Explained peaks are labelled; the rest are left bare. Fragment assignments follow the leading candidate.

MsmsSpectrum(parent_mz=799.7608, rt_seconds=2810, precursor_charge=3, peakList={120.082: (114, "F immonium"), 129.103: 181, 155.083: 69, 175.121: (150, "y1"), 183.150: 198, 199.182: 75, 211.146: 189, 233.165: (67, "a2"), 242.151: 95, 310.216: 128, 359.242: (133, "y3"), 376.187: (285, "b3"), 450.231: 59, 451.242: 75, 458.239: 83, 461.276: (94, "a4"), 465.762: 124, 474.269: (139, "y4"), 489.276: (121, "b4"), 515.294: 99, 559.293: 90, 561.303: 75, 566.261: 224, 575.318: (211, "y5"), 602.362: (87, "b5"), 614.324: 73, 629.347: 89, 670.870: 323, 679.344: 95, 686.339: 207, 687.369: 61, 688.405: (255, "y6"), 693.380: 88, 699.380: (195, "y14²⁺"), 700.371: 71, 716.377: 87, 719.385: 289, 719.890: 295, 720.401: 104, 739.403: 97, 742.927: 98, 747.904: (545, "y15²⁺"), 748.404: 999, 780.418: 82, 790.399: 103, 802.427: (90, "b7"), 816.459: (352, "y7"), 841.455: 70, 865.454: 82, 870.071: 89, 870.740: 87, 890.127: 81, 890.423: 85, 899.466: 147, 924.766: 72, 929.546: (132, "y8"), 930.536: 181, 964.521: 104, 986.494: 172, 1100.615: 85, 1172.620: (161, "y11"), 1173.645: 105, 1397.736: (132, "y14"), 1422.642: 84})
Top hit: IFDILAETPPGAGGEIQLTDALR (very high)
Modifications: none | Calculated mass: 2396.2587 Da | Share of listed intensity explained: 34% | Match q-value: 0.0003 | Source protein: UTP--glucose-1-phosphate uridylyltransferase (SAMN02745219_02181, A0A1M6I1H1) | Location: 212-234 | Measured neutral mass: 2396.261 Da | Order taken from the database: I1-D3, A6-E7, P10-A12, G13-E15, A21-L22

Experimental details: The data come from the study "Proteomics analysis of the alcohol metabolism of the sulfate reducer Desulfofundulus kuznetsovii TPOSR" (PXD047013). Organism(s): Desulfofundulus sp. TPOSR. Recorded for this sample: strain: TPOSR (DSM 110707); genome: GCF_011393055.1; material: cells; treatment: lactate (20 mM) as electron donor; time: mid-exponential phase. The protease used was trypsin. Measured on Orbitrap Exploris 480 (HCD).